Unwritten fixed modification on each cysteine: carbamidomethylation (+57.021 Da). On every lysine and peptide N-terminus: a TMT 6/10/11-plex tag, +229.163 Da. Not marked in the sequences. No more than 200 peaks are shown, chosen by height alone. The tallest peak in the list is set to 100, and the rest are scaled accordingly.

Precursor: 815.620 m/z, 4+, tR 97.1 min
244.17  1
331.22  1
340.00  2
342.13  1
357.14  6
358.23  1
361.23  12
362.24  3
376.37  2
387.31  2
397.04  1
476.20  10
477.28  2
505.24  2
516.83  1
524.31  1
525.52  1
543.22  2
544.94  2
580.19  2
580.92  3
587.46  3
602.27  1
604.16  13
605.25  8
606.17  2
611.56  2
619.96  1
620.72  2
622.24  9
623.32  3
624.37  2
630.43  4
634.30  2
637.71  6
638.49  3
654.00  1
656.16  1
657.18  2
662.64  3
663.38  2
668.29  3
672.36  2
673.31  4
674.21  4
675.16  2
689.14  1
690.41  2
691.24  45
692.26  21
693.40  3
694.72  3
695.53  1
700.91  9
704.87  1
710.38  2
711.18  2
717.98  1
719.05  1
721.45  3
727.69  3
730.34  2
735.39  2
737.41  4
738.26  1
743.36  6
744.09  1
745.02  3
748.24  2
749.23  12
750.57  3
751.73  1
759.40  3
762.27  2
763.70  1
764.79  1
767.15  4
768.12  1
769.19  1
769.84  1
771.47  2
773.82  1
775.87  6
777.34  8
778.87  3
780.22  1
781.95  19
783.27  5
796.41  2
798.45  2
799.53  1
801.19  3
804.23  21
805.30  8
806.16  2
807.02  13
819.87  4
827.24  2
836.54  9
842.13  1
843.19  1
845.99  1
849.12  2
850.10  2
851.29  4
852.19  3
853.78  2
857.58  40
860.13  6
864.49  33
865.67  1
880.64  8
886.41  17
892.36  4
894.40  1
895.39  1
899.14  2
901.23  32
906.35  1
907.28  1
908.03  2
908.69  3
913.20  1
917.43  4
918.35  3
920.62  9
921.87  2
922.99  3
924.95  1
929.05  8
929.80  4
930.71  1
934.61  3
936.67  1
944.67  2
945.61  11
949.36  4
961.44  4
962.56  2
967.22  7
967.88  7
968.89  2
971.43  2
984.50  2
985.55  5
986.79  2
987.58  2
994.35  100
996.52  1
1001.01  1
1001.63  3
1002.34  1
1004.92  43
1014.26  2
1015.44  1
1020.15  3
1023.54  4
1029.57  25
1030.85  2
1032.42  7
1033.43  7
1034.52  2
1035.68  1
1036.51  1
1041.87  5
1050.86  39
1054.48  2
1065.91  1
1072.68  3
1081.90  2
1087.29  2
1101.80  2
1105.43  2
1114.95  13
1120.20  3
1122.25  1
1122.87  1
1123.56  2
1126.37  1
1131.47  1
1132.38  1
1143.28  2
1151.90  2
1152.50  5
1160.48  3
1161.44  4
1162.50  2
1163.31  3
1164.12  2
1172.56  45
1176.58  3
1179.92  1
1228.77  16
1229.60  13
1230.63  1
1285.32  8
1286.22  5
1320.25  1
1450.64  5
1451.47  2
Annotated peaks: y(2) 361.23 | y(3) 476.20 | y(4) 604.16 | y(5) 691.24 | y(6) 804.23 | y(7) 917.43 | y(8) 1032.42 | y(9) 1160.48 | b(1) 587.46 | b(10) 2+ 836.54 | b(11) 2+ 901.23 | b(13) 2+ 994.35 | b(15) 2+ 1114.95 | b(17) 2+ 1228.77 | b(18) 2+ 1285.32 | b(8)-H3PO4 2+ 672.36 | b(12)-H3PO4 2+ 880.64 | b(12)-H2O 2+ 920.62 | y(17) 2+ or b(14) 2+ 1050.86 | y(2) isotope 362.24 | y(3) isotope 477.28 | y(5) isotope 692.26 | y(6) isotope 805.30 | y(7) isotope 918.35
Peptide: KEEENADS(ph)DDEGELQDLLSQDWR - 99%
Chemical formula: C127[13C]8H210N33[15N]2O56P
Calculated mass: 3258.4607 Da
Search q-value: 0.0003
From protein: Zinc finger protein 830 (ZNF830, Q96NB3)
Protein positions: 344-366
Stretches of unproven order: E2-D10, G12-E13, W22-R23

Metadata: Taxon: Homo sapiens. Protein cleavage by trypsin. The measurements used Orbitrap Fusion Lumos as the mass spectrometer and CID for fragmentation. Expect fragment mass errors of up to 0.5 m/z.